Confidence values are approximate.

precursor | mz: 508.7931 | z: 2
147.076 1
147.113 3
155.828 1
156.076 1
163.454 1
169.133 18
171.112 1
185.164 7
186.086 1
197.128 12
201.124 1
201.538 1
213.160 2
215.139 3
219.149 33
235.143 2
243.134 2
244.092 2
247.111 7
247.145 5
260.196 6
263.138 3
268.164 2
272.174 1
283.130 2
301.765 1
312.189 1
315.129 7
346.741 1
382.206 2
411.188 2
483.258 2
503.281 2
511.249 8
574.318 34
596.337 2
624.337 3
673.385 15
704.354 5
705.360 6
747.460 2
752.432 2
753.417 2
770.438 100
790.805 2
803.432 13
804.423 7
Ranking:
1. FVPVANELK (very strong, 99%)
Formula: C48H77N11O13; Precursor mass error: +1.4 ppm; Matched intensity: 78%; Protein match: Unconventional myosin-Id (MYO1D, O94832); Observed mass: 1015.572 Da; Order not fixed by the main ion series: F1-V2, N6-E7
Assigned peaks: y1 at 147.113, internal-VP-CO at 169.133, internal-VA at 171.112, internal-AN at 186.086, internal-VP at 197.128, internal-EL-CO at 215.139, a2 at 219.149, internal-EL at 243.134, internal-NE at 244.092, b2 at 247.145, y2 at 260.196, internal-PVA at 268.164, internal-ANE at 315.129, internal-PVAN at 382.206, y4 at 503.281, internal-PVANE at 511.249, y5 at 574.318, internal-PVANEL at 624.337, y6 at 673.385, y7-H2O at 752.432, y7-NH3 at 753.417, y7 at 770.438

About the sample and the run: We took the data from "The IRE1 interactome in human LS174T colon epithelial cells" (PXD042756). Derived from Homo sapiens. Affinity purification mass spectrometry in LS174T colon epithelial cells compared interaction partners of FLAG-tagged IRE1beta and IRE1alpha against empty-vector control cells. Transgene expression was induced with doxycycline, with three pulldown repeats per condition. Sample details: strain: LS174T; material: colon epithelial cell line. Digestion of the proteins employed trypsin. The instrument used was Q Exactive. Multiply charged fragments may be listed at their singly charged m/z, since the data were charge-deconvoluted.